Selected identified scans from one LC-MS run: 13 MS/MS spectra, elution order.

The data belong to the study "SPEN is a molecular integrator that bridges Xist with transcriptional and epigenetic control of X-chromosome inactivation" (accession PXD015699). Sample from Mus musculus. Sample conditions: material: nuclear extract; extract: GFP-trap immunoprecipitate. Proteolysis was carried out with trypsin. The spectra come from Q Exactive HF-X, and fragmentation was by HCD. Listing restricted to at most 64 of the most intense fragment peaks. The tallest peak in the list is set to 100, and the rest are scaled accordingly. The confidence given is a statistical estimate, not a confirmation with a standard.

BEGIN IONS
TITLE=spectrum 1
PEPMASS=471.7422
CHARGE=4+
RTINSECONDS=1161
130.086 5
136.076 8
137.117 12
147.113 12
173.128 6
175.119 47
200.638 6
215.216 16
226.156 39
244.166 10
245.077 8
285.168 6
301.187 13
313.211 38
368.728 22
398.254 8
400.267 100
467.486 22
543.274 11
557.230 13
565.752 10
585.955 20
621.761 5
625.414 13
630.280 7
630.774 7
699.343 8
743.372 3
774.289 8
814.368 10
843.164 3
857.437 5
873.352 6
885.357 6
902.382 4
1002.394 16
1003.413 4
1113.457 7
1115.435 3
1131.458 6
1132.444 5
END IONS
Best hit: KEEREDDIDEPKPKR [0.90]
Chemical formula: C78H130N24O30 | Precursor error: +0.6 ppm | Organism: Mus musculus
Matched peaks:
y1	175.119
y3^2	200.638
internal PK	226.156
internal ED	245.077
y5^2	313.211
y6-18^2	368.728
y3	400.267
prec-17^4	467.486
b9^2	565.752
y14^3	585.955
b10-17^2	621.761
y5	625.414
b10^2	630.280
b7-17	885.357
b7	902.382

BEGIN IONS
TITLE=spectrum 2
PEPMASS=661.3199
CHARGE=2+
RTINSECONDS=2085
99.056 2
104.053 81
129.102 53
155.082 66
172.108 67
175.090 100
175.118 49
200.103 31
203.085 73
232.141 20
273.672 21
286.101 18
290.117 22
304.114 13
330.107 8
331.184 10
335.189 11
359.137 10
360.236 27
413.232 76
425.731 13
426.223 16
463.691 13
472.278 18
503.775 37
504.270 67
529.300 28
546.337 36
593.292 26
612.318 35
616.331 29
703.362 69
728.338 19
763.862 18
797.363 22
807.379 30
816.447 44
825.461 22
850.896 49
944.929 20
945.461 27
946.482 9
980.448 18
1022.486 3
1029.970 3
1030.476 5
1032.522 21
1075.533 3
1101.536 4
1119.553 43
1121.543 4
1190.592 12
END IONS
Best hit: MASSELSSGPVEK [0.99]
Chemical formula: C54H92N14O22S | Precursor error: +1.6 ppm | Organism: Mus musculus
Matched peaks:
imm M	104.053
y1-18	129.102
a2	175.090
b2	203.085
internal SSE-18	286.101
b3	290.117
internal SSE	304.114
b4-18	359.137
y4	472.278
y5	529.300
y6	616.331
y7	703.362
y8	816.447
y10	1032.522
y11-18	1101.536
y11	1119.553
y12	1190.592

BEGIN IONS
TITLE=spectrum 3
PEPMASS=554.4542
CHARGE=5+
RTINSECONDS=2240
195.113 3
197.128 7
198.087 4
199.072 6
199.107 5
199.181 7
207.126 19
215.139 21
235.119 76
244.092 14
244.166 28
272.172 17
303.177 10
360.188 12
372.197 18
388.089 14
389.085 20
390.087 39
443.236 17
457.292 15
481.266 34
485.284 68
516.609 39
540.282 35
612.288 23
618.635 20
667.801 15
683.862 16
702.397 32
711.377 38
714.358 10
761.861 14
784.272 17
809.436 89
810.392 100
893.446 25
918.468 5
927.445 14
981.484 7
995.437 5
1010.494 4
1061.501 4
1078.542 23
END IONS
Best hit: QDGEEADGIPHPYGSHPENLANHQR [0.90]
Chemical formula: C116H170N38O42 | Precursor error: +0.4 ppm | Organism: Mus musculus
Matched peaks:
b2	244.092
y2	303.177
y9^3	360.188
y16^3	618.635
y13^2	761.861
b8-18	784.272
y14^2	810.392
y16^2	927.445
y8	981.484
y9-17	1061.501
y9	1078.542

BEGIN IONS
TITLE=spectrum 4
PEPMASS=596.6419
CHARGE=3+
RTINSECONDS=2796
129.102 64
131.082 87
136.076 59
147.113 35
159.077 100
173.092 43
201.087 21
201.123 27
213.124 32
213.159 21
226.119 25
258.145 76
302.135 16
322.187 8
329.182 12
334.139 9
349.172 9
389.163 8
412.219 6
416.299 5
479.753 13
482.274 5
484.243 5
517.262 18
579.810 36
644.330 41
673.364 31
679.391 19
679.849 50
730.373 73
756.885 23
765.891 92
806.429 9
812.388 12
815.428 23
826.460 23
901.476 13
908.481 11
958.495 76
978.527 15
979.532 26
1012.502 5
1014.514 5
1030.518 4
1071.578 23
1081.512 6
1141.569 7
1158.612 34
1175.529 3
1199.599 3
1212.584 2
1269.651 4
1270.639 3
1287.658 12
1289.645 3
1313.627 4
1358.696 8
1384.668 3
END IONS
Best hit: SAVATAESLGLDRPASDK [0.99]
Chemical formula: C74H126N22O29 | Precursor error: -1.2 ppm | Organism: Mus musculus
Matched peaks:
y1-18	129.102
a2	131.082
y1	147.113
b2	159.077
internal AT	173.092
internal AE	201.087
internal SL	201.123
b3	258.145
internal TAE	302.135
b4	329.182
y3	349.172
b5-18	412.219
y9^2	479.753
internal LDRP	482.274
y5	517.262
y11^2	579.810
y12^2	644.330
y6	673.364
y13^2	679.849
y14^2	730.373
y15-18^2	756.885
y15^2	765.891
y16^2	815.428
y8	901.476
y9	958.495
y10	1071.578
y11	1158.612
y12-18	1269.651
y12-17	1270.639
y12	1287.658
y13	1358.696

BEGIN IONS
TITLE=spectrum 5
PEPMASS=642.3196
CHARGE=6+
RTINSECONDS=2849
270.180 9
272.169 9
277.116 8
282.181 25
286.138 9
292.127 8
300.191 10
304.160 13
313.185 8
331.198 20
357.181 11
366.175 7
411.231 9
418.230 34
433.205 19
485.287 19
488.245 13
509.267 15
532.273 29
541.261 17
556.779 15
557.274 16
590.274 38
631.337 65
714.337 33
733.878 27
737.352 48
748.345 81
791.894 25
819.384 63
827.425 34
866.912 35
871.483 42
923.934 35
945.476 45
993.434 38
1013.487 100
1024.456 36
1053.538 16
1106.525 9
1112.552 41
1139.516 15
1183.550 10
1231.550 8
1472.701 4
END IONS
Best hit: DLHRYPNQDHLTNQNLPPIHTLHQQTFGDSPSK [0.90]
Chemical formula: C168H254N52O53 | Precursor error: -1.0 ppm | Organism: Mus musculus
Matched peaks:
y3-18	313.185
y3	331.198
b3	366.175
y4	418.230
y6	590.274
y13-18^2	714.337
y7	737.352
y14^2	791.894
b14^2	866.912
b15^2	923.934
y17^2	945.476
b9	1139.516
y11	1231.550
b12-18	1472.701
Apparently also in the isolation window: EMFEDTVEER (2+, m/z 642.77): y2 304.160, y3 433.205, y4 532.273, y6 748.345, y8 1024.456

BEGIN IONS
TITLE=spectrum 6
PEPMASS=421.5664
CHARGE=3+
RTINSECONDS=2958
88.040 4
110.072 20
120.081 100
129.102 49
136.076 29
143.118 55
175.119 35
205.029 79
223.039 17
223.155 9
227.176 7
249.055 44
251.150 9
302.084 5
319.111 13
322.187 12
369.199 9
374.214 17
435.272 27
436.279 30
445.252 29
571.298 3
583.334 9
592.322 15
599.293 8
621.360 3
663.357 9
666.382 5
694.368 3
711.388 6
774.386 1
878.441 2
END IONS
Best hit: LLSASQAFAAQR [0.99]
Chemical formula: C55H91N17O17 | Precursor error: -0.4 ppm | Organism: Mus musculus
Matched peaks:
imm F	120.081
y1	175.119
b2	227.176
y3	374.214
y4	445.252
y5	592.322
y6	663.357
y7-17	774.386
y8	878.441
Apparently also in the isolation window: HIANYISGIQTIGHR (4+, m/z 420.73): b2 251.150, b3 322.187, y3 369.199, y5 583.334, b5 599.293, y6 711.388

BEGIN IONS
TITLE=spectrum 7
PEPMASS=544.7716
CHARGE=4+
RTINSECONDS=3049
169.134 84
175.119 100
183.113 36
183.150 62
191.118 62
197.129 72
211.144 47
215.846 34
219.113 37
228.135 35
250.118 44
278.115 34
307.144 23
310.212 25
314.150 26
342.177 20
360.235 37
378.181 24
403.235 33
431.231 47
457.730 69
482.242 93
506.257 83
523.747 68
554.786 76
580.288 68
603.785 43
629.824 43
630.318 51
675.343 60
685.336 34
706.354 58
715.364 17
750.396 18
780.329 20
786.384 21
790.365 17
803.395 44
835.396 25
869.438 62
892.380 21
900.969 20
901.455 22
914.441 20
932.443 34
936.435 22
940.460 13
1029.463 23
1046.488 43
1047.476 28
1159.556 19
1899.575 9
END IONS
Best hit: NYNGVEIQVLNEQEGEKGR [0.99]
Chemical formula: C91H146N28O34 | Precursor error: +0.8 ppm | Organism: Mus musculus
Matched peaks:
y1	175.119
a2	250.118
b2	278.115
y3	360.235
y9^2	523.747
y10^2	580.288
y11^2	629.824
y6	675.343
y12-17^2	685.336
y13^2	750.396
y7	803.395
y8-18	914.441
y8	932.443
y9-17	1029.463
y9	1046.488

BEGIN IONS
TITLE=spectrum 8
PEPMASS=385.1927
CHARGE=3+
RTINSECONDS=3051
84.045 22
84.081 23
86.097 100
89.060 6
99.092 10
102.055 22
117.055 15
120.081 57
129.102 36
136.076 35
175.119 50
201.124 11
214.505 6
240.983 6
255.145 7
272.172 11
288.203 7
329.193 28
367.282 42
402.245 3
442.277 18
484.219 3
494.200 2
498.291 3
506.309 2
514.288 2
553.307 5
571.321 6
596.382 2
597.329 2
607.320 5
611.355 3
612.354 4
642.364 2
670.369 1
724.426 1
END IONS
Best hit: YGGSFAELGPR [0.99]
Chemical formula: C52H76N14O16 | Precursor error: -0.1 ppm | Organism: Mus musculus
Matched peaks:
imm E-18	84.045
imm L/I	86.097
imm E	102.055
imm F	120.081
imm Y	136.076
y1	175.119
y2-17	255.145
y2	272.172
y3	329.193
y4	442.277
b5-18	494.200
y5-18	553.307
y5	571.321

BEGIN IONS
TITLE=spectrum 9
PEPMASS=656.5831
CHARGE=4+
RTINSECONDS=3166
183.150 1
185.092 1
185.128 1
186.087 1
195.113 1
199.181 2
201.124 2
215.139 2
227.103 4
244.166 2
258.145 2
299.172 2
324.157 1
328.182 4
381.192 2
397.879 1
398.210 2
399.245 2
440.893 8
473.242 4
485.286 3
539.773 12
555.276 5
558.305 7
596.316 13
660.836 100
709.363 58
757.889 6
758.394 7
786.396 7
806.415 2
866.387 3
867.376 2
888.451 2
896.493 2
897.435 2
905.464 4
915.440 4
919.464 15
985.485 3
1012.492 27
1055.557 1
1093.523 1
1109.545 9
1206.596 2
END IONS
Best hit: VPDRGGRPNEIEPPPPEMPPWQK [0.90]
Chemical formula: C117H179N33O34S | Precursor error: +0.8 ppm
Matched peaks:
internal PP	195.113
internal EP	227.103
y2-17	258.145
internal EPP	324.157
y5^2	328.182
internal PPW	381.192
b11^3	397.879
b11^3 iso1	398.210
b12^3	440.893
b13^3	473.242
b10^2	539.773
y9^2	555.276
y4	558.305
b11^2	596.316
b12^2	660.836
b13^2	709.363
b14^2	757.889
b14^2 iso1	758.394
y6	786.396
b15^2	806.415
y7-18	897.435
y7	915.440
b17^2	919.464
y8	1012.492
y9	1109.545
y10	1206.596

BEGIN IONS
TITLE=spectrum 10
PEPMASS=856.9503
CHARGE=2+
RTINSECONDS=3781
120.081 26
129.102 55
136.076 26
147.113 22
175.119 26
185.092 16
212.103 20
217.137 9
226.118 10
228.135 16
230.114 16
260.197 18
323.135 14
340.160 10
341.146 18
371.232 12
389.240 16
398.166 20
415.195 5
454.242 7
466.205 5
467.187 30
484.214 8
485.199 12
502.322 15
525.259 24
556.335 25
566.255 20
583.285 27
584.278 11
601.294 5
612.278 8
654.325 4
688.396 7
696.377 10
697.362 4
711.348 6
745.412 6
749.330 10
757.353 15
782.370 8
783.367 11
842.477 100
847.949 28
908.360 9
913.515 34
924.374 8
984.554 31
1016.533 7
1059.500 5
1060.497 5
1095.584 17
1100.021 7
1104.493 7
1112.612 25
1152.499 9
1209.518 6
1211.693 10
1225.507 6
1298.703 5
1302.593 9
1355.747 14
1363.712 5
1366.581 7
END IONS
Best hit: QTQGSVQAAPGWIELK [0.99]
Chemical formula: C76H121N21O24 | Precursor error: -1.9 ppm | Organism: Mus musculus
Matched peaks:
y1-18	129.102
y1	147.113
b2-18	212.103
internal APG	226.118
internal VQ	228.135
b2	230.114
y2	260.197
b3-18	340.160
b3-17	341.146
y3-18	371.232
y3	389.240
b4-17	398.166
b4	415.195
internal PGWI	454.242
b5-18	484.214
b5-17	485.199
y4	502.322
b6-18	583.285
b6	601.294
y5	688.396
internal PGWIEL	696.377
b7-18	711.348
b8-17	783.367
y7	842.477
prec-18^2	847.949
y8	913.515
y9	984.554
y10-17	1095.584
y10	1112.612
y12	1298.703
y13	1355.747

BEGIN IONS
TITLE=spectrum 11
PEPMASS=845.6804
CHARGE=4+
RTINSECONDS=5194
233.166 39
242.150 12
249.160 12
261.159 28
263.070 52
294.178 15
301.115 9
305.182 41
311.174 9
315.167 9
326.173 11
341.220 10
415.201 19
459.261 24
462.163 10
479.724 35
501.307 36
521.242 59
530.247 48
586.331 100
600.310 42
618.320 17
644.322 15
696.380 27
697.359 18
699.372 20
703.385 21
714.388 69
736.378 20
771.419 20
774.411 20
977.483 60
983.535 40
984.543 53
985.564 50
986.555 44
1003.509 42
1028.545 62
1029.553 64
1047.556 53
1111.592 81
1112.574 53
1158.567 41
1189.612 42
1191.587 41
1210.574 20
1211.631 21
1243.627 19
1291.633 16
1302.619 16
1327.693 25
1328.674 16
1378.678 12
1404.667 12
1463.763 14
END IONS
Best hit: RHFSTAEETVQEEEKEIYRQLLQMVTGK [0.90]
Chemical formula: C146H235N41O49S | Precursor error: +1.4 ppm | Organism: Mus musculus
Matched peaks:
y3	305.182
b5^2	315.167
b7^2	415.201
b8^2	479.724
b9-18^2	521.242
b9^2	530.247
y19^3	774.411
y17^2	1047.556
y18^2	1111.592
b10	1158.567
y20^2	1211.631
b21^2	1302.619

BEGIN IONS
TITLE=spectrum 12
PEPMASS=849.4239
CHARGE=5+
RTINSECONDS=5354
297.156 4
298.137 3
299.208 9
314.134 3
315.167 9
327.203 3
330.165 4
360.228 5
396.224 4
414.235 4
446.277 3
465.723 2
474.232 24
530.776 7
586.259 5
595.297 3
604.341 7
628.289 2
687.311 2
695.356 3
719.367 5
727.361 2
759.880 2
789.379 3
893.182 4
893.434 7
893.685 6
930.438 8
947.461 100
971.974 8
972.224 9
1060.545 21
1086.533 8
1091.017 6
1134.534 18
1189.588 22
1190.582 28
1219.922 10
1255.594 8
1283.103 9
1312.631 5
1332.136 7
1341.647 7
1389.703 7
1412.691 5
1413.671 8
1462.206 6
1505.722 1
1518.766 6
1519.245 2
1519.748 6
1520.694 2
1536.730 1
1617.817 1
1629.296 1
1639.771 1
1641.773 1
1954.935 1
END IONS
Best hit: IFVGGLSPDTPEEKIREYFGGFGEVESIELPMDNKTNK [0.90]
Chemical formula: C190H292N46O62S | Precursor error: +0.0 ppm | Organism: Mus musculus
Matched peaks:
internal PDT	314.134
internal GGLS	315.167
internal VGGL	327.203
internal ESI	330.165
b3	360.228
y8-17^2	465.723
y8^2	474.232
y9^2	530.776
y10^2	595.297
y5	604.341
internal PMDNKT	687.311
y12^2	695.356
y6	719.367
b14-17^2	727.361
y13^2	759.880
y16-18^2	893.434
y8-17	930.438
y8	947.461
y9	1060.545
y10	1189.588
y31^3	1190.582
y12	1389.703
b27-18^2	1462.206
b28-17^2	1519.245
b28-17^2 iso1	1519.748
y14	1617.817

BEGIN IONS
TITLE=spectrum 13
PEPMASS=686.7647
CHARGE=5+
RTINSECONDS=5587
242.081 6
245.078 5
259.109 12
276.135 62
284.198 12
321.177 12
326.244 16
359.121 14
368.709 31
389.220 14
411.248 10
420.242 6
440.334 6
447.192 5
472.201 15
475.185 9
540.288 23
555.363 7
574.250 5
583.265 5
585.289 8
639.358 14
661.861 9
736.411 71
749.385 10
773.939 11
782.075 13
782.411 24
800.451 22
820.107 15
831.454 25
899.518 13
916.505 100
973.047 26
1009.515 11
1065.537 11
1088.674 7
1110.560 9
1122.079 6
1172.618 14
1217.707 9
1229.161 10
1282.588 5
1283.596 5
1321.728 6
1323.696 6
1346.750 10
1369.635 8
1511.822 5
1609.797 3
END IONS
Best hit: FQILNDEIITILDKYLKSGDGESTPVEHVR [0.90]
Chemical formula: C153H245N39O50 | Precursor error: +1.3 ppm | Organism: Mus musculus
Matched peaks:
internal DE	245.078
b2-17	259.109
b2	276.135
internal NDE	359.121
y6^2	368.709
b3	389.220
y3	411.248
internal LNDE	472.201
y4	540.288
y5	639.358
y6	736.411
y21^3	782.075
y21^3 iso1	782.411
y19^2	1065.537
y10	1110.560
y20^2	1122.079
y21^2	1172.618
y22^2	1229.161
y12	1282.588
y12 iso1	1283.596
y13	1369.635
b13-17	1511.822
Apparently also in the isolation window: ILGLDSLEEVLNTKLVSSK (3+, m/z 686.73): b3 284.198, y3 321.177, y10 1088.674, y11 1217.707, y12 1346.750